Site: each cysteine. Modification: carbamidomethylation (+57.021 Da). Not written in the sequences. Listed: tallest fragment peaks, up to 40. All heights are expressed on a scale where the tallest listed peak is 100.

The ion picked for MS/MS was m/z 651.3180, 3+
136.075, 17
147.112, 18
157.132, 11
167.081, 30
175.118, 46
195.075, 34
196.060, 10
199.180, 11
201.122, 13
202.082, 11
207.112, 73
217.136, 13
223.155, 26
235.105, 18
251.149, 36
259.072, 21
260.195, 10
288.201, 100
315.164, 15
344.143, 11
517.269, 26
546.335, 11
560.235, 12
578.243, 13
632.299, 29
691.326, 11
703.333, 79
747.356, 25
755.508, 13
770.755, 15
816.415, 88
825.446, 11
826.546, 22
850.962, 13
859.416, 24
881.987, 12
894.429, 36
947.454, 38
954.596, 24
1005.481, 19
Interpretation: SFDDLLSNLMLADNDIR (prob. 99%)
Molecular formula: C83H134N22O30S; Source protein: TOG domain-containing protein (TRIADDRAFT_51271, B3RI53); Location: 6-22; Measured neutral mass: 1950.932 Da
Peak assignments:
136.075, 17 [?]
147.112, 18 [?]
157.132, 11 [?]
167.081, 30 [?]
175.118, 46 [y1]
195.075, 34 [?]
196.060, 10 [?]
199.180, 11 [?]
201.122, 13 [internal LS]
202.082, 11 [internal SN]
207.112, 73 [a2]
217.136, 13 [?]
223.155, 26 [?]
235.105, 18 [b2]
251.149, 36 [?]
259.072, 21 [?]
260.195, 10 [?]
288.201, 100 [y2]
315.164, 15 [internal LSN]
344.143, 11 [internal DDL]
517.269, 26 [y4]
546.335, 11 [?]
560.235, 12 [b5-H2O]
578.243, 13 [b5]
632.299, 29 [y5]
691.326, 11 [b6]
703.333, 79 [y6]
747.356, 25 [?]
755.508, 13 [?]
770.755, 15 [?]
816.415, 88 [y7]
825.446, 11 [?]
826.546, 22 [?]
850.962, 13 [?]
859.416, 24 [y15(2+)]
881.987, 12 [?]
894.429, 36 [?]
947.454, 38 [y8]
954.596, 24 [?]
1005.481, 19 [b9]

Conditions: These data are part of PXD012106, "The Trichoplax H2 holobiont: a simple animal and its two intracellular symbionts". Organism of origin: Trichoplax sp. H2. Conditions of this sample: material: whole animals. Digestion enzyme: trypsin. Instrument used: Q Exactive. Fragmentation used: HCD.